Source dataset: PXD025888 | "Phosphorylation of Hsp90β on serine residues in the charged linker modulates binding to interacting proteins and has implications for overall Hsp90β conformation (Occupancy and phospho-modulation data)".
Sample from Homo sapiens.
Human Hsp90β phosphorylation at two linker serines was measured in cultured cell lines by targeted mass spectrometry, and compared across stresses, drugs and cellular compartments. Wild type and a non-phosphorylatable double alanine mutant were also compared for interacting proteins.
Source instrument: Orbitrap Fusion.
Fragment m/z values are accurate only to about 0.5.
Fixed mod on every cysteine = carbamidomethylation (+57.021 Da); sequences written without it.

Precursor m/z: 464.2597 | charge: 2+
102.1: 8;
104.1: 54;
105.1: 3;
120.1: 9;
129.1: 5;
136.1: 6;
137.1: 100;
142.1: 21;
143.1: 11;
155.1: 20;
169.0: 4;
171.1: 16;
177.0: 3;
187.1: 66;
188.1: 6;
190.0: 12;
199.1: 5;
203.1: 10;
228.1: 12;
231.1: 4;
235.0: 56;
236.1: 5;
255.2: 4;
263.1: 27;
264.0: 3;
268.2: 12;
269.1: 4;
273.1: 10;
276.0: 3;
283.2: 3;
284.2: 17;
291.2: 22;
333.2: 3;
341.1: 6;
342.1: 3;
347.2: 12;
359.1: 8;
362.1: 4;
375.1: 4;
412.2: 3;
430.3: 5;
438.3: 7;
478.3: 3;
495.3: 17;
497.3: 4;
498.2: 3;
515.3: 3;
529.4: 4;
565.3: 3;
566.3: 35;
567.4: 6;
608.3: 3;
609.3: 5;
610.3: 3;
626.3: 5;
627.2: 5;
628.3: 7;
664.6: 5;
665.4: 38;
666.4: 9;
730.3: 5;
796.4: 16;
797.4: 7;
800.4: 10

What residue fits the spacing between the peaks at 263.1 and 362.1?
Observed difference: 99.0. Matching residue: valine (V). Residue mass: 99.1.

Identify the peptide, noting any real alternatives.
  MMVAGFK[Label:13C(6)15N(2)]K[Label:13C(6)15N(2)], 99%

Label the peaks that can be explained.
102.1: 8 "unknown";
104.1: 54 "unknown";
105.1: 3 "unknown";
120.1: 9 "imm. F";
129.1: 5 "unknown";
136.1: 6 "unknown";
137.1: 100 "y1-H2O";
142.1: 21 "unknown";
143.1: 11 "unknown";
155.1: 20 "y1";
169.0: 4 "unknown";
171.1: 16 "unknown";
177.0: 3 "unknown";
187.1: 66 "unknown";
188.1: 6 "unknown";
190.0: 12 "unknown";
199.1: 5 "unknown";
203.1: 10 "unknown";
228.1: 12 "unknown";
231.1: 4 "unknown";
235.0: 56 "a2";
236.1: 5 "unknown";
255.2: 4 "unknown";
263.1: 27 "b2";
264.0: 3 "unknown";
268.2: 12 "unknown";
269.1: 4 "unknown";
273.1: 10 "y2-H2O";
276.0: 3 "unknown";
283.2: 3 "unknown";
284.2: 17 "y5++";
291.2: 22 "y2";
333.2: 3 "y6++";
341.1: 6 "unknown";
342.1: 3 "unknown";
347.2: 12 "unknown";
359.1: 8 "unknown";
362.1: 4 "b3";
375.1: 4 "unknown";
412.2: 3 "unknown";
430.3: 5 "unknown";
438.3: 7 "y3";
478.3: 3 "y4-NH3";
495.3: 17 "y4";
497.3: 4 "unknown";
498.2: 3 "unknown";
515.3: 3 "unknown";
529.4: 4 "unknown";
565.3: 3 "unknown";
566.3: 35 "y5";
567.4: 6 "y5 iso1";
608.3: 3 "unknown";
609.3: 5 "a6";
610.3: 3 "unknown";
626.3: 5 "unknown";
627.2: 5 "unknown";
628.3: 7 "unknown";
664.6: 5 "unknown";
665.4: 38 "y6";
666.4: 9 "y6 iso1";
730.3: 5 "unknown";
796.4: 16 "y7";
797.4: 7 "y7 iso1";
800.4: 10 "unknown"